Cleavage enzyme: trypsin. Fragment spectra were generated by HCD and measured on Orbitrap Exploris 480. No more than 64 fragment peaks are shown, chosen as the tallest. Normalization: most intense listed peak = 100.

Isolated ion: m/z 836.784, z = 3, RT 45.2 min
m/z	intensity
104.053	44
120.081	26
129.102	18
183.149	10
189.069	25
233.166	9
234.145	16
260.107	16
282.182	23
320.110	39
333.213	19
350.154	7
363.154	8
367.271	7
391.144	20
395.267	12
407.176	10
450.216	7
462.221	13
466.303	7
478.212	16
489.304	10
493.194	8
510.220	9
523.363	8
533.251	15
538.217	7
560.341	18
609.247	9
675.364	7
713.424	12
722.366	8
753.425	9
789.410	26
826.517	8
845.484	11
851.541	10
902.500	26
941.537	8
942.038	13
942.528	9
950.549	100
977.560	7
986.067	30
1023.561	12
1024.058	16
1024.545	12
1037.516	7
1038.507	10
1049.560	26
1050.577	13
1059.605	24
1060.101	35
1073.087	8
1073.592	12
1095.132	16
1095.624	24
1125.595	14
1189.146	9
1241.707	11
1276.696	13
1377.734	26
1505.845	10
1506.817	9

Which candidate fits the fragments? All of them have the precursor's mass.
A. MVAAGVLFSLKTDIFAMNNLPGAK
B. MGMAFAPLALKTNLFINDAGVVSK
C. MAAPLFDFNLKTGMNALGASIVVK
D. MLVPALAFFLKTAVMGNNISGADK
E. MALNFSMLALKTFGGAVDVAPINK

B, namely MGMAFAPLALKTNLFINDAGVVSK. Matches among the b and y ions: 1 for A, 23 for B, 1 for C, 1 for D and 1 for E.

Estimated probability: 0.99
Matched peaks:
104.053	Imm-M
120.081	Imm-F
129.102	y1-H2O
189.069	b2
234.145	y2
260.107	int. GMA
282.182	int. APL
320.110	b3
333.213	y3
350.154	int. MAF
363.154	a4
391.144	b4
395.267	int. PLAL
407.176	int. GMAF
489.304	y5
510.220	a5
523.363	int. PLALK
538.217	b5
560.341	y6
609.247	b6
675.364	y7
753.425	y14^2
789.410	y8
845.484	y16^2
902.500	y9
941.537	y18-H2O^2
942.038	y18-NH3^2
950.549	y18^2
977.560	y19-NH3^2
986.067	y19^2
1049.560	y10
1059.605	y20^2
1060.101	y20^2 iso1
1095.132	y21^2
1095.624	y21^2 iso1
1189.146	y23^2
1276.696	y12
1377.734	y13
1505.845	y14